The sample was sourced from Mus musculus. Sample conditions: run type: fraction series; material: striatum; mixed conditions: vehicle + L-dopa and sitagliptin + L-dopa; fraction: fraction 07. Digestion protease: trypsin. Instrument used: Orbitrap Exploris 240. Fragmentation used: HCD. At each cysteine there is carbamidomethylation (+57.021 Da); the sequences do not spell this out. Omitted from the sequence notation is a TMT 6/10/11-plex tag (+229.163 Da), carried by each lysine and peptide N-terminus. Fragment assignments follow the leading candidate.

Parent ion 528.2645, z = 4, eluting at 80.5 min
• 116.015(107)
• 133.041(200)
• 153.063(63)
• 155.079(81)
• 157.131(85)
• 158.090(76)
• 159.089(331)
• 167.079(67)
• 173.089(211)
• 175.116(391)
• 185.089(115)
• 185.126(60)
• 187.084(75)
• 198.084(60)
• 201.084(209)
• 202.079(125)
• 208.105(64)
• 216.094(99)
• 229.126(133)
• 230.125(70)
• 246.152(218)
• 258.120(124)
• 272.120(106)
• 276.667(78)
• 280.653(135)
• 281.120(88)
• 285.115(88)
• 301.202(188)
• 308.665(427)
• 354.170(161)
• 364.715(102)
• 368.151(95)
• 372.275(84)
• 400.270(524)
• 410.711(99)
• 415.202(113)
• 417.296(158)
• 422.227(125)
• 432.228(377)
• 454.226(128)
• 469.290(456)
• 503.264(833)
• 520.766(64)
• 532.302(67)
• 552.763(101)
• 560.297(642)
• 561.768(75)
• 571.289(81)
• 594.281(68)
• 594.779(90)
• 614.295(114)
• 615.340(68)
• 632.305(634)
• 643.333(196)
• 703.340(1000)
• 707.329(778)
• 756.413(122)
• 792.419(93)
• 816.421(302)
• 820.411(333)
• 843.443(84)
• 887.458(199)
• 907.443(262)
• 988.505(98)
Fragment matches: 175.12 -> y1 +R; 246.15 -> y2 +A; 432.23 -> y3 +W; 503.26 -> y4 +A; 632.31 -> y5 +E; 703.34 -> y6 +A; 816.42 -> y7 +I; 887.46 -> y8 +A; 988.51 -> y9 +T; 301.20 -> b1 +A; 400.27 -> b2 +V; 560.30 -> b3 +C; 707.33 -> b4 +M[+15.9949]; 820.41 -> b5 +L; 907.44 -> b6 +S; 158.09 -> y1-NH3; 229.13 -> y2-NH3; 415.20 -> y3-NH3; 208.11 -> y3-NH3 2+; 614.30 -> y5-H2O; 643.33 -> b4-CH4SO; 756.41 -> b5-CH4SO; 843.44 -> b6-CH4SO; 372.28 -> a2; 532.30 -> a3; 792.42 -> a5; 155.08 -> internal TA-H2O; 157.13 -> internal AI-CO; 173.09 -> internal TA; 185.13 -> internal AI; 198.08 -> internal NT-H2O; 201.08 -> internal AE; 202.08 -> internal SN; 216.09 -> internal NT; 230.13 -> internal AW-CO; 258.12 -> internal AW; 272.12 -> internal AEA; 133.04 -> imm. C(cam); 159.09 -> imm. W
Proposed peptides:
* AVCM[+15.9949]LSNTTAIAEAWAR | almost certain, 99%
Modifications: oxidation on M4 | Monoisotopic mass: 2109.0550 Da | Precursor mass error: -12.3 ppm | Intensity explained: 76% | Cleavages seen: 15 of 16 | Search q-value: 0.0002